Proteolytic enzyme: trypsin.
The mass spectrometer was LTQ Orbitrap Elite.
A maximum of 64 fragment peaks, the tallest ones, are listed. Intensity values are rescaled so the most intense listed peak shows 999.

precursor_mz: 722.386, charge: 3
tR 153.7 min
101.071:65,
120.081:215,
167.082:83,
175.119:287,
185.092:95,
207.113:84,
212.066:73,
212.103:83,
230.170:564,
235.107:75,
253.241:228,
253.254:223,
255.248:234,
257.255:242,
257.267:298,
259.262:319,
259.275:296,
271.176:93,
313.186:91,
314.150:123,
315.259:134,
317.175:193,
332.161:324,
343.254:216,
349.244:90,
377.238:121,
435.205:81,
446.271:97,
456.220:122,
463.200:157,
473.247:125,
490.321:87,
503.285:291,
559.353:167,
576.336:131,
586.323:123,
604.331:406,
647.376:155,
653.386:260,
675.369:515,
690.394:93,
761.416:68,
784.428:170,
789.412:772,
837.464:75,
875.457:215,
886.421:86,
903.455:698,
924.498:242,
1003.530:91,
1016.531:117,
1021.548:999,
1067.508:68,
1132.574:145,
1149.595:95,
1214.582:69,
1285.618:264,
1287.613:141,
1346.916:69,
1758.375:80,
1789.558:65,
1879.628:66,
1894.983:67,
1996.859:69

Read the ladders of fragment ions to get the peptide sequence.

Charge 3+ and m/z 722.386 put the neutral mass of the precursor at 2164.136 Da.

The y-ion series, read from the C-terminus, with a start of 19.018 (water plus a proton):
y1 175.119: +156.101 = R
y? 446.271: +271.152 = an open gap
y? 559.353: +113.082 = L/I
y? 690.394: +131.041 = M
y? 837.464: +147.070 = F
y? 924.498: +87.034 = S
y? 1021.548: +97.050 = P
Going from the last y ion to the whole peptide (MH+): 1143.60 = an open gap

b ladder from the N-terminus, baseline proton = 1.007:
b1 343.254: +342.247 = L/I with the terminal +229.16
b2 503.285: +160.031 = C(+57.02)
b3 604.331: +101.046 = T
b4 675.369: +71.038 = A
b5 789.412: +114.043 = N
b6 903.455: +114.043 = N
b7 1016.531: +113.076 = L/I

The complement of y 1021.548 lies 128.07 from b 1016.531: Q

Together the steps give [TMT6plex]-LC[Carbamidomethyl]TANNLQPSFML[271.152]R, with each open stretch written as its mass. L stands for leucine or isoleucine, which have the same mass.

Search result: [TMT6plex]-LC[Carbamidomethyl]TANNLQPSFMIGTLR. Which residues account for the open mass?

271.152: GTL, 271.153 by calculation
Calculated mass 2164.134 Da; observed 2164.136 Da.

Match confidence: near certain, 99%
Matched peaks: y9 (1021.548); b5 (789.412); b6 (903.455); whole tag (230.170); b4 (675.369); b3 (604.331); internal PSF (332.161); b2 (503.285); y1 (175.119); y8 (924.498); b1 (343.254); a6 (875.457); Imm-F (120.081); y5 (559.353); internal PSFM (463.200); a4 (647.376); y10-17 (1132.574); a1 (315.259); a3 (576.336); b3-18 (586.323); internal PSF-18 (314.150); b7 (1016.531); y4 (446.271); internal PS (185.092); y2-17 (271.176); y6 (690.394); y9-18 (1003.530); b6-17 (886.421); internal SF-28 (207.113); internal PS-18 (167.082); y7 (837.464); internal SF (235.107); a5 (761.416); Imm-Q (101.071)